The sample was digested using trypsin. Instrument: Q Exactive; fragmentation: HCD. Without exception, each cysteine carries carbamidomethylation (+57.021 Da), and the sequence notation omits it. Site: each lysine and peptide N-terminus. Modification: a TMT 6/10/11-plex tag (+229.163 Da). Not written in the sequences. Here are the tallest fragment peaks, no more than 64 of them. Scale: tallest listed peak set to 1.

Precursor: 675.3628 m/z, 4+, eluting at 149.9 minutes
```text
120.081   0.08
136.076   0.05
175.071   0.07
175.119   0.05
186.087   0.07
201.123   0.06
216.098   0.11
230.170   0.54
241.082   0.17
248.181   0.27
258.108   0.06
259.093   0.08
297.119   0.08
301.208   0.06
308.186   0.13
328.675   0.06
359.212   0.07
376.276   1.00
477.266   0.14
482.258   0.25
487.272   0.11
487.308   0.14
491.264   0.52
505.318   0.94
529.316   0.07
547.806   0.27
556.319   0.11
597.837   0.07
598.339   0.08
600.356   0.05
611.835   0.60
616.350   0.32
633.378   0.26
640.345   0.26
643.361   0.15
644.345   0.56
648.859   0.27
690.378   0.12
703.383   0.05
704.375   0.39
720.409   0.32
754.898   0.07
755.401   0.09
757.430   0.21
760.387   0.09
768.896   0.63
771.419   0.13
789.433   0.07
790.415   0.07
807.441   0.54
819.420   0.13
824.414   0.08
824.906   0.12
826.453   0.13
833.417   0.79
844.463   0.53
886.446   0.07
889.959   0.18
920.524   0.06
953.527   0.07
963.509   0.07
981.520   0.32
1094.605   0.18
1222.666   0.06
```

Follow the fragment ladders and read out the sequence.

Precursor m/z = 675.3628, charge = 4+, neutral mass = 2697.422 Da.

y series, C-terminal end first, starting from the mass of water plus a proton (19.018):
y1 376.276: +357.258 = K(+229.16)
y2 505.318: +129.042 = E
y3 633.378: +128.060 = Q
y4 720.409: +87.031 = S
y5 807.441: +87.032 = S
y6 920.524: +113.083 = L/I
Step from the last y ion to MH+: 1777.91 = a gap of unknown composition

b ladder (N-terminus first), start = proton (1.007):
b1 359.212: +358.205 = E with the terminal +229.16
b3 529.316: +170.104 = possibly A + V, or G + L/I (order not shown)
b4 644.345: +115.029 = D
b5 757.430: +113.085 = L/I
b6 844.463: +87.033 = S
b7 981.520: +137.057 = H
b8 1094.605: +113.085 = L/I
b9 1222.666: +128.061 = Q

From b 1222.666, y 920.524 and the neutral mass: 556.25 = a gap of unknown composition

That gives E<gap 170.104>DLSHLQ<gap 556.25>LSSQEK; these steps do not settle the rest. I and L are not distinguished.

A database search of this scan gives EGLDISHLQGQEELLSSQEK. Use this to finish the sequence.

GL accounts for the 170.104 gap (calc. 170.106).
GQEEL accounts for the 556.25 gap (calc. 556.249).
Peptide mass: 2697.423 Da (calculated).

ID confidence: 0.99
Ion assignments:
ion	m/z
int(SS)	175.071
int(QG)	186.087
int(IS)	201.123
int(SQ)	216.098
whole tag	230.170
int(EE-H2O)	241.082
int(QE)	258.108
int(EE)	259.093
y3-H2O^2	308.186
b1	359.212
y1	376.276
b7-H2O^2	482.258
y2-H2O	487.308
b7^2	491.264
y2	505.318
b3	529.316
b8^2	547.806
b9^2	611.835
y3-NH3	616.350
y3	633.378
b10^2	640.345
b4	644.345
y4-NH3	703.383
b11^2	704.375
y4	720.409
b5	757.430
b12-NH3^2	760.387
b12^2	768.896
y5-H2O	789.433
y5-NH3	790.415
y5	807.441
b13-H2O^2	824.414
b13-NH3^2	824.906
b6-H2O	826.453
b13^2	833.417
b6	844.463
b14^2	889.959
y6	920.524
a7	953.527
b7-H2O	963.509
b7	981.520
b8	1094.605
b9	1222.666